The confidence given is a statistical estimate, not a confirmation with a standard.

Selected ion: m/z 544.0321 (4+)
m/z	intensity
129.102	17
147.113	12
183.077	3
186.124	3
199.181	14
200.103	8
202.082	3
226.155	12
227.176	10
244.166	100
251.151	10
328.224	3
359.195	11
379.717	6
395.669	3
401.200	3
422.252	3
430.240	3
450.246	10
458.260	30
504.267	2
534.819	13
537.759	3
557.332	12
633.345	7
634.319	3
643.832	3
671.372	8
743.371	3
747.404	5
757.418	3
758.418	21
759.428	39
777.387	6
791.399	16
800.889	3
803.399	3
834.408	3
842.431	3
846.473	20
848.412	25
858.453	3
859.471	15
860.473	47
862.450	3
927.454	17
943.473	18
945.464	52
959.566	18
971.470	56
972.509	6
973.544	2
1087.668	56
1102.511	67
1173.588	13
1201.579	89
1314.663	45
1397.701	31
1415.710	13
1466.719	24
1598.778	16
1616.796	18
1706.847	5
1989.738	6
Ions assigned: {"147.11": "y1", "244.17": "y2", "359.20": "y3", "458.26": "y4", "557.33": "y5", "671.37": "y6", "200.10": "b2", "450.25": "b4", "777.39": "b7", "834.41": "b8", "971.47": "b9", "1102.51": "b10", "1201.58": "b11", "401.20": "b11+++", "1314.66": "b12", "1415.71": "b13", "1616.80": "b15", "129.10": "y1-H2O", "226.16": "y2-H2O", "842.43": "y8-NH3", "1706.85": "y16-NH3", "183.08": "b2-NH3", "1397.70": "b13-H2O", "1598.78": "b15-H2O", "422.25": "a4", "943.47": "a9", "1173.59": "a11", "202.08": "internal-SN", "251.15": "internal-LH"}
Interpretation: AQLHPETGHMVITSNVVDPK, probability 0.99
Elemental formula: C94H153N27O30S; Monoisotopic mass: 2172.0997 Da; Precursor error: -0.2 ppm; Intensity explained: 58%; Cleavages seen: 15 of 19; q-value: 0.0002; Protein: Protein 4.1 homolog isoform X1 (LOC113494423, A0A7E5VJS5); Position in protein: 1849-1868; Taxon: Trichoplusia ni; Measured neutral mass: 2172.099 Da

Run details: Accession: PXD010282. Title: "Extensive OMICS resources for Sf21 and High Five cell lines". The study covers Spodoptera frugiperda and Trichoplusia ni. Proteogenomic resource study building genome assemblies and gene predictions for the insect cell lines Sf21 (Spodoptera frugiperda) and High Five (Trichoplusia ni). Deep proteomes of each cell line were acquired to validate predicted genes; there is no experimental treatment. Conditions of this sample: strain: High Five; material: cells; extract: tryptic peptides, high pH reversed-phase prefractionated; method: MaxQuant Andromeda peak list, HCD FTMS. Digested with trypsin. Note that fragments of known charge are reported as if singly charged.